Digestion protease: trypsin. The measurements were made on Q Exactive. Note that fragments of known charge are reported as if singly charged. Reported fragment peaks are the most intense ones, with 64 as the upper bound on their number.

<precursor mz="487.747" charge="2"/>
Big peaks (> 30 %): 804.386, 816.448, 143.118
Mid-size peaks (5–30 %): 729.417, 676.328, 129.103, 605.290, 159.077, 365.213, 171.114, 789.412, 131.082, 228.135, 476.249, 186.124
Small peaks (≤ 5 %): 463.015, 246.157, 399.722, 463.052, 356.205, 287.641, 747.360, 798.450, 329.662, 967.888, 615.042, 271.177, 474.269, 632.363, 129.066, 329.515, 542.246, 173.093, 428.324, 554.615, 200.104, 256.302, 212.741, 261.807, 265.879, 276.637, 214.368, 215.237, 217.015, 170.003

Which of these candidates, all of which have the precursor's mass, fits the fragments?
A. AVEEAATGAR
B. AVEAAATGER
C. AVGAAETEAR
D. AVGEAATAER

Answer: C, AVGAAETEAR. Matched fragment ions of the b and y series: 3 for A, 2 for B, 8 for C and 5 for D.

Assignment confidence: 99%
Labelled peaks:
129.066 int GA
143.118 a2
171.114 b2
200.104 int GAA
228.135 b3
246.157 y2
329.662 y6-18(2+)
476.249 y4
605.290 y5
676.328 y6
747.360 y7
804.386 y8